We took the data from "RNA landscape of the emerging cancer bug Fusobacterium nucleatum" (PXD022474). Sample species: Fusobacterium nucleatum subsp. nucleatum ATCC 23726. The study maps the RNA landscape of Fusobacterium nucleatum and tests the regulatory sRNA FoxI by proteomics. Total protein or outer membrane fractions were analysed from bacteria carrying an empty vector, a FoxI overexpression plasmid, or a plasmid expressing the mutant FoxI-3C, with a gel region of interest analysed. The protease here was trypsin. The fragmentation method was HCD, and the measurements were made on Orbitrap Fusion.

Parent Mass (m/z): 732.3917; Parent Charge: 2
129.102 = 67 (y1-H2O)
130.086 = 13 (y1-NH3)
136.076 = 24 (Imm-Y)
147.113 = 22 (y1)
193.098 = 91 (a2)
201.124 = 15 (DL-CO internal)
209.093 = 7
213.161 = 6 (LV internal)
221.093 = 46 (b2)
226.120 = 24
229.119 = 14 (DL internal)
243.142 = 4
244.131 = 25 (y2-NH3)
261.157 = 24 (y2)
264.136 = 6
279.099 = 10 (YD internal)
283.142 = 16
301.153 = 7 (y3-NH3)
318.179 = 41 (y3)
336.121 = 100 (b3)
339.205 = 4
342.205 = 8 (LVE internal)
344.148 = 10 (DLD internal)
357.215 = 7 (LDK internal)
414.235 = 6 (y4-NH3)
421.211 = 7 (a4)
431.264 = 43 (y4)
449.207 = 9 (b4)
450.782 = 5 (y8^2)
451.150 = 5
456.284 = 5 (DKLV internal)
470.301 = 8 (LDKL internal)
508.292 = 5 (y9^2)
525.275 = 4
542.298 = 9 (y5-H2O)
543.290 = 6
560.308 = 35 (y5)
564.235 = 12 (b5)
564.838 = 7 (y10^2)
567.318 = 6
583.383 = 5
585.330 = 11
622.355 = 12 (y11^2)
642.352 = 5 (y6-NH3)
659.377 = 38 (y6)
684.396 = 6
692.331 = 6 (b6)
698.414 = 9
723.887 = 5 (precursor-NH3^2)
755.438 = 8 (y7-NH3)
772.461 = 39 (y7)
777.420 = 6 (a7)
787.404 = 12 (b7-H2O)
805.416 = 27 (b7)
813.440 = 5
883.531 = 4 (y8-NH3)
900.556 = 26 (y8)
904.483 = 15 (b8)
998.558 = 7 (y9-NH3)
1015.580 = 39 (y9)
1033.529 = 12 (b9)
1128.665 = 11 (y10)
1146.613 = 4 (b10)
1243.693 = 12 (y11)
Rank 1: GYDLDKLVELGNK
Match confidence: 0.99
Share of listed intensity explained: 89%
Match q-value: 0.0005
Measured neutral mass: 1462.769 Da